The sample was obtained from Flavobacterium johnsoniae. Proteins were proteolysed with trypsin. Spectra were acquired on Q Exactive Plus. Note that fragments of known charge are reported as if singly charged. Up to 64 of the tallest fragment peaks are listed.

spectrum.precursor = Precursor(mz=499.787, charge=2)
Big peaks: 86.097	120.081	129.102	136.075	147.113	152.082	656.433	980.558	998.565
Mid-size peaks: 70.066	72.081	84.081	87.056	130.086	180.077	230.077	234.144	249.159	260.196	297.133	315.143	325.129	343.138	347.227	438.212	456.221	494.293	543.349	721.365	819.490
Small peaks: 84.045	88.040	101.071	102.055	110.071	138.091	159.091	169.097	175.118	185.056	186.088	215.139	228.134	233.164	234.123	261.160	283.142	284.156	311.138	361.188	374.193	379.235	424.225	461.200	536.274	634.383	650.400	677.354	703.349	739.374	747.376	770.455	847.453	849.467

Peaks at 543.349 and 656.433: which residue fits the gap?
For a gap of 113.084, the match is leucine or isoleucine (L/I), with residue mass 113.084.

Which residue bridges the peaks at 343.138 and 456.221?
The step is 113.083; leucine or isoleucine (L/I) has residue mass 113.084 and matches it.

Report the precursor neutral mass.
997.559 Da, where the mass equals 2 times (m/z − 1.00728).

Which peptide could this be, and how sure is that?
(+42.01)-HYLPVSIK (probable, 85%)

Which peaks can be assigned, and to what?
- 147.113: y1
- 260.196: y2
- 347.227: y3
- 543.349: y5
- 656.433: y6
- 819.490: y7
- 180.077: b1
- 343.138: b2
- 456.221: b3
- 739.374: b6
- 129.102: y1-H2O
- 130.086: y1-NH3
- 215.139: y4-NH3^2
- 325.129: b2-H2O
- 438.212: b3-H2O
- 721.365: b6-H2O
- 361.188: b6-H2O^2
- 152.082: a1
- 315.143: a2
- 998.565: precursor
- 70.066: imm. P
- 72.081: imm. V
- 84.081: imm. K-NH3
- 86.097: imm. L/I
- 110.071: imm. H
- 136.075: imm. Y

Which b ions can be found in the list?
b1, b2, b3 and b6.

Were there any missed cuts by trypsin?
It has none.

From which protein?
Dipeptidyl-peptidase (SAMN05444388_103407, A0A1M5LBB3), residues 248 to 255; it is shared, with other genes numbering 1.

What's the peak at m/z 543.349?
The ion at m/z 543.349 is y5, corresponding to the last 5 residues (PVSIK), charge 1+.